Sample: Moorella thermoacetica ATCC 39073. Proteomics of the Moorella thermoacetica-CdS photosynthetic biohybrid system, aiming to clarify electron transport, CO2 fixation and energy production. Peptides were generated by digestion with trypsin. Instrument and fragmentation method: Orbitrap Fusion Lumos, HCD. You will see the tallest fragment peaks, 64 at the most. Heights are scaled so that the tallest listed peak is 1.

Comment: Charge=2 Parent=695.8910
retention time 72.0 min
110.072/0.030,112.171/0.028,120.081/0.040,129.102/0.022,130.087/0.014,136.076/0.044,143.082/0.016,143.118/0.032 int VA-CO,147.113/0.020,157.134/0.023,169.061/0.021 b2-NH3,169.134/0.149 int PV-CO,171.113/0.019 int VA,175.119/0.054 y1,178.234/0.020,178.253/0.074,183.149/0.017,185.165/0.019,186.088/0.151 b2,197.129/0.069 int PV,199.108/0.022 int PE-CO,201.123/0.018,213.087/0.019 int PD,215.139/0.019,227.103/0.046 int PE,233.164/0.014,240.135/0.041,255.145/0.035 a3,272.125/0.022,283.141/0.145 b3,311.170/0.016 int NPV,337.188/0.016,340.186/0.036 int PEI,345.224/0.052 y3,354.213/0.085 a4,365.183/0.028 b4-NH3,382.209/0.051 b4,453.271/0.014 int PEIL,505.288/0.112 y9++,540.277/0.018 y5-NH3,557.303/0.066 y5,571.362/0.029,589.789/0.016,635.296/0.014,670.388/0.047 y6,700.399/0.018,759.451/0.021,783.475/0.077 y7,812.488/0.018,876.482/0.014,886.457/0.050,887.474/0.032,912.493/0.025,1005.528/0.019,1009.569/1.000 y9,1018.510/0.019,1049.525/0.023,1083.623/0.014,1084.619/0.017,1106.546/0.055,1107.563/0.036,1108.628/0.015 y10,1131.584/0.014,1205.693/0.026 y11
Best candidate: ANPVPEILPDVAR (prob. 99%)
Elemental formula: C62H103N17O19; Error: +4.2 ppm; Share of listed intensity explained: 72%; Bonds covered: 8 of 12; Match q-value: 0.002; Observed mass: 1389.767 Da; Termini: one end was not made by the enzyme; Order not fixed by the main ion series: A1-N2, P5-E6, P9-D10, V11-A12